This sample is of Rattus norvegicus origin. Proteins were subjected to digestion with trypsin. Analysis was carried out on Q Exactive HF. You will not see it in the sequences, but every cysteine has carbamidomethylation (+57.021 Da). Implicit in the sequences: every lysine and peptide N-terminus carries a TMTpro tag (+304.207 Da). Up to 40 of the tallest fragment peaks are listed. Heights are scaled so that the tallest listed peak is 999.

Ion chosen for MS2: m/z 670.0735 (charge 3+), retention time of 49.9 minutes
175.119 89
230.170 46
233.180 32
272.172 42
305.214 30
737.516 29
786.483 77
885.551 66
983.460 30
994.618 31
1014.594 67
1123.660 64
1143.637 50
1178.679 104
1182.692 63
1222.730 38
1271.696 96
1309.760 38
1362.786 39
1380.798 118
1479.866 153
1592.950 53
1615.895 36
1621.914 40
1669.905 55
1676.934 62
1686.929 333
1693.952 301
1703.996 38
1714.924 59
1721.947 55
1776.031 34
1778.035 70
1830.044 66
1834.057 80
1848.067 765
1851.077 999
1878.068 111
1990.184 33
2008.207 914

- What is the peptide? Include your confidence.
  KQEEVSAVIIQR
Confidence: 85%
Also possible: KQEEVSAIVIQR 15%

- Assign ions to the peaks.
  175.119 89 y1
230.170 46 n/a
233.180 32 n/a
272.172 42 n/a
305.214 30 tag ion
737.516 29 b1
786.483 77 y7
885.551 66 y8
983.460 30 n/a
994.618 31 b3
1014.594 67 y9
1123.660 64 b4
1143.637 50 y10
1178.679 104 n/a
1182.692 63 n/a
1222.730 38 b5
1271.696 96 y11
1309.760 38 b6
1362.786 39 b7-H2O
1380.798 118 b7
1479.866 153 b8
1592.950 53 b9
1615.895 36 n/a
1621.914 40 n/a
1669.905 55 n/a
1676.934 62 n/a
1686.929 333 n/a
1693.952 301 n/a
1703.996 38 n/a
1714.924 59 n/a
1721.947 55 n/a
1776.031 34 n/a
1778.035 70 n/a
1830.044 66 n/a
1834.057 80 n/a
1848.067 765 n/a
1851.077 999 n/a
1878.068 111 n/a
1990.184 33 n/a
2008.207 914 precursor